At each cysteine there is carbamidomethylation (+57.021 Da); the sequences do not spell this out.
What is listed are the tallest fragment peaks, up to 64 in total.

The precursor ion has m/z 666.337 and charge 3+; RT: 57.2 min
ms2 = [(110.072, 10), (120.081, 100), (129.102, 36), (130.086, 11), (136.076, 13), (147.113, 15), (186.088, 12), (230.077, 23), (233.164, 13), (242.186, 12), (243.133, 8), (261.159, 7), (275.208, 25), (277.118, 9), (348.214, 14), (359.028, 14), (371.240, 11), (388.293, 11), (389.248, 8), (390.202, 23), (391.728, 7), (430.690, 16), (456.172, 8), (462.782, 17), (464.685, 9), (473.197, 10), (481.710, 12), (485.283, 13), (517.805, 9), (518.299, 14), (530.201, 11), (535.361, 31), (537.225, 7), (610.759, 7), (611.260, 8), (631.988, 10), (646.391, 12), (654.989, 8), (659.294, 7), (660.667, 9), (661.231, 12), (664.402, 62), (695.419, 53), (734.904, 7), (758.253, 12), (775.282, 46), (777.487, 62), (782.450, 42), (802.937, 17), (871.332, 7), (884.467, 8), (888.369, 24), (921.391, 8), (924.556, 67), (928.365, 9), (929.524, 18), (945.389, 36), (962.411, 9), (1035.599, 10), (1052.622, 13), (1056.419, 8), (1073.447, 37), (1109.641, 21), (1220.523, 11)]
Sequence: NDYHMNLGQFLEFLKK
Estimated confidence: 99%
Explained intensity: 78% | From protein: RWD domain-containing protein 2A (RWDD2A, Q9UIY3) | Protein's organism: Homo sapiens | Order not shown by the fragments: N1-D2, M5-N6
Marked peaks:
110.072,Imm-H
120.081,Imm-F
129.102,y1-H2O
130.086,y1-NH3
136.076,Imm-Y
147.113,y1
186.088,GQ internal
230.077,b2
233.164,FL-CO internal
242.186,LK internal
243.133,LE internal
261.159,FL internal
275.208,y2
277.118,EF internal
388.293,y3
389.248,y6^2
390.202,FLE internal
462.782,y7^2
464.685,b8-NH3^2
473.197,b8^2
517.805,y8-H2O^2
518.299,y8-NH3^2
530.201,b4
535.361,y4
537.225,b9^2
610.759,b10^2
611.260,b10^2 isotope
646.391,y5-H2O
660.667,prec-NH3^3
664.402,y5
758.253,b6-NH3
775.282,b6
777.487,y6
802.937,y13^2
871.332,b7-NH3
884.467,y14^2
888.369,b7
924.556,y7
928.365,b8-NH3
945.389,b8
1035.599,y8-NH3
1052.622,y8
1056.419,b9-NH3
1073.447,b9
1109.641,y9
1220.523,b10

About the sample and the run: The sample was obtained from Homo sapiens. The protease here was trypsin. MS/MS fragmentation: HCD.